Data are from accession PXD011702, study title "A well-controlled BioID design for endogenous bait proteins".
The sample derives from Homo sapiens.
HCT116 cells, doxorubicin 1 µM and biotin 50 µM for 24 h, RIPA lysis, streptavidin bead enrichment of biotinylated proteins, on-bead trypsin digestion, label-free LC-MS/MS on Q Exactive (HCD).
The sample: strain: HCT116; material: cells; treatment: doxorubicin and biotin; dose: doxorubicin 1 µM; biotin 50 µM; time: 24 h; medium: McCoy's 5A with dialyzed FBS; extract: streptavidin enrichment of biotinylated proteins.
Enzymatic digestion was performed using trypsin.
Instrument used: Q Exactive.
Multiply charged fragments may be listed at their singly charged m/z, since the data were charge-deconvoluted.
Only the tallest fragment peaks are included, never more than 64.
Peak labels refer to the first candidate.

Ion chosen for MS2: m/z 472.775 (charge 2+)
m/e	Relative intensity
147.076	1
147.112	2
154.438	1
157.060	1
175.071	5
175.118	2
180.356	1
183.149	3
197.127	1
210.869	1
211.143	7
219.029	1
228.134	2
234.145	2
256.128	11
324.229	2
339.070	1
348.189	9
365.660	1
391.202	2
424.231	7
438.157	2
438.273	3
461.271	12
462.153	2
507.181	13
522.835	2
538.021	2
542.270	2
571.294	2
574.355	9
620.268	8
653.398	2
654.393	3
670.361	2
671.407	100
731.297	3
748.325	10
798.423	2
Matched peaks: 147.112 y1 | 234.145 y2 | 348.189 y3 | 461.271 y4 | 574.355 y5 | 671.407 y6 | 175.071 b2 | 798.423 b8 | 653.398 y6-H2O | 157.060 b2-H2O | 256.128 b3-H2O | 147.076 a2 | 183.149 internal PL-CO | 197.127 internal VP | 211.143 internal PL | 228.134 internal LN | 324.229 internal PLL | 438.273 internal PLLN
First choice: SSVPLLNSK
Assignment confidence: 99%
Not ruled out: n/a
Mods: none; Theoretical neutral mass: 943.5338 Da; Matched intensity: 72%; Cleavages seen: 7 of 8; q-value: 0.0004; Source protein: Acetyl-CoA carboxylase 1 (ACACA, Q13085); Protein positions: 1908-1916; Taxon: Homo sapiens; Peptide ends: one end was not made by the enzyme; Order taken from the database: none